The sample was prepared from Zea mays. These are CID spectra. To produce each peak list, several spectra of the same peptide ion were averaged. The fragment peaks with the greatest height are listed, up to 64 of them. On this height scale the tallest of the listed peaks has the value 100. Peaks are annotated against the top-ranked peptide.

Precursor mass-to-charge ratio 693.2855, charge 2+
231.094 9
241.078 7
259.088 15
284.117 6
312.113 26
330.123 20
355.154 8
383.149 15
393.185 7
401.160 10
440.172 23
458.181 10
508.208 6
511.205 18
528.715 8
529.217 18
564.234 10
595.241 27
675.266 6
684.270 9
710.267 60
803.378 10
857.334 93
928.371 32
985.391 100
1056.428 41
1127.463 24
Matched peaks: 393.185 = y(3); 508.208 = y(4); 595.241 = y(5); 710.267 = y(6); 857.334 = y(7); 928.371 = y(8); 985.391 = y(9); 1056.428 = y(10); 528.715 = y(10)(2+); 1127.463 = y(11); 564.234 = y(11)(2+); 259.088 = b(2); 330.123 = b(3); 401.160 = b(4); 458.181 = b(5); 529.217 = b(6); 241.078 = b(2)-H2O; 312.113 = b(3)-H2O; 383.149 = b(4)-H2O; 440.172 = b(5)-H2O; 511.205 = b(6)-H2O; 231.094 = a(2); 684.270 = precursor-H2O(2+)
Rank 1: EEAAGAFDSDMSR - very strong, 99%
PTMs: none
Chemical formula: C55H84N16O24S
Residues the ladder does not order: M11-R13